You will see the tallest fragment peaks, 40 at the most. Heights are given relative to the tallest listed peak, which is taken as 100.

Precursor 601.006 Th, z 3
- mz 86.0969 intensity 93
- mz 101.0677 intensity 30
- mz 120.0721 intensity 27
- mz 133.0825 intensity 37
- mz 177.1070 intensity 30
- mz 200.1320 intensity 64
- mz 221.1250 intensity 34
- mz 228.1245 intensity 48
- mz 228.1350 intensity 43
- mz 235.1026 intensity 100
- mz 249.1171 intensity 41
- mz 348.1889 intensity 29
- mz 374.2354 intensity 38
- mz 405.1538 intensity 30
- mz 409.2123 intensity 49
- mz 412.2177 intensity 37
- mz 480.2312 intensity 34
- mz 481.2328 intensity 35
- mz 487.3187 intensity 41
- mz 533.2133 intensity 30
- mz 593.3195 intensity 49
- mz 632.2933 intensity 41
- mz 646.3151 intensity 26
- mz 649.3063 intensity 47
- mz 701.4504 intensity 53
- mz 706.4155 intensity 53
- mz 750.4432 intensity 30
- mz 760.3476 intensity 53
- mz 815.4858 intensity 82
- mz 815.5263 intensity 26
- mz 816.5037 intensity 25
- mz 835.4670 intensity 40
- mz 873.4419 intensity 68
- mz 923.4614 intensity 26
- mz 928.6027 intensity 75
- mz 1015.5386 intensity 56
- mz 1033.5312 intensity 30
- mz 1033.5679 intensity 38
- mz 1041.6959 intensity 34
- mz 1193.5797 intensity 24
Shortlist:
  (cam)-AVTTSDQILNTLLNLK (confidence 70%)
  something else (confidence 30%)
Ion assignments: 374.2354 = y3, 487.3187 = y4, 701.4504 = y6, 815.4858 = y7, 228.1350 = b2, 632.2933 = b6, 760.3476 = b7, 873.4419 = b8, 412.2177 = b4-H2O, 86.0969 = Imm-L/I

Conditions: Experimental condition: organism: Helicobacter pylori. Digestion enzyme: trypsin.